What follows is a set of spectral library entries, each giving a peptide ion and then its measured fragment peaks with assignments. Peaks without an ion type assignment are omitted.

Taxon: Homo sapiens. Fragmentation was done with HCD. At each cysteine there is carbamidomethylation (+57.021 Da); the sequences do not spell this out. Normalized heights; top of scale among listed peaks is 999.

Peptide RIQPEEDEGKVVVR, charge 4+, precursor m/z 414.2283
127.086 198 b2-NH3²⁺
175.119 749 y1
186.123 134 internal-GK
199.108 216 internal-PE-CO
226.118 152 internal-QP
227.103 160 internal-PE
242.196 174 a2
270.193 880 b2
274.188 133 y2
370.255 121 a3
373.256 417 y3
381.224 205 b3-NH3
384.741 135 y7-H2O²⁺
393.746 218 y7²⁺
398.252 999 b3
451.258 136 y8²⁺
472.327 644 y4
506.774 142 y9-H2O²⁺
515.779 422 y9²⁺
571.296 190 y10-H2O²⁺
628.832 168 y11²⁺
657.442 171 y6
1030.559 172 y9
1159.592 139 y10
Probability: 0.99